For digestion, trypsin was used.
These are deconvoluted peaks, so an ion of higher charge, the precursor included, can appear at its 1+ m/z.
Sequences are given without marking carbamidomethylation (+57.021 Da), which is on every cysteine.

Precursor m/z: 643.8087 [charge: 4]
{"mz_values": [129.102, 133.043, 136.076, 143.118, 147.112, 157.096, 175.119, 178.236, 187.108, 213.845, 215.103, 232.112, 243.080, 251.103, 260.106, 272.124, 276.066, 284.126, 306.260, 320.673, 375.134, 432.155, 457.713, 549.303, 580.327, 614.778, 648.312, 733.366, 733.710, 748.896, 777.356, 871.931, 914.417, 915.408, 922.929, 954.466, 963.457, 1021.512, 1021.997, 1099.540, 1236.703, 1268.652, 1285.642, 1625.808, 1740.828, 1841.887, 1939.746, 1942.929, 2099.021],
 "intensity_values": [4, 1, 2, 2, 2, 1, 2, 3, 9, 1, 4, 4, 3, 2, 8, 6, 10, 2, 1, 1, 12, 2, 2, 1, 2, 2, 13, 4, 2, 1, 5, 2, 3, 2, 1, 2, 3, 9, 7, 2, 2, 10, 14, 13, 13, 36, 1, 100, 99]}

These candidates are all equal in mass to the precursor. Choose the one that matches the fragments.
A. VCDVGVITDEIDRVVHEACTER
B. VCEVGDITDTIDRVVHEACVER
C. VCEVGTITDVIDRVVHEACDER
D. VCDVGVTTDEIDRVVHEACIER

VCDVGVTTDEIDRVVHEACIER (D). How many b and y ions match? 10 for A, 2 for B, 2 for C and 17 for D.

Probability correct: 99%
Marked peaks: y1 (175.119) | y5 (648.312) | y6 (777.356) | y7 (914.417) | y7^2 (457.713) | y10 (1268.652) | y12^2 (748.896) | y13 (1625.808) | y14 (1740.828) | y15 (1841.887) | y16 (1942.929) | y17^2 (1021.512) | y18 (2099.021) | y19^2 (1099.540) | y19^3 (733.366) | b2 (260.106) | b3 (375.134) | y16-NH3^2 (963.457) | a2 (232.112) | VG-CO internal (129.102) | VG internal (157.096) | DV-CO internal (187.108) | DV internal (215.103) | DVG internal (272.124) | CD internal (276.066) | CDVG internal (432.155) | imm(C(cam)) (133.043)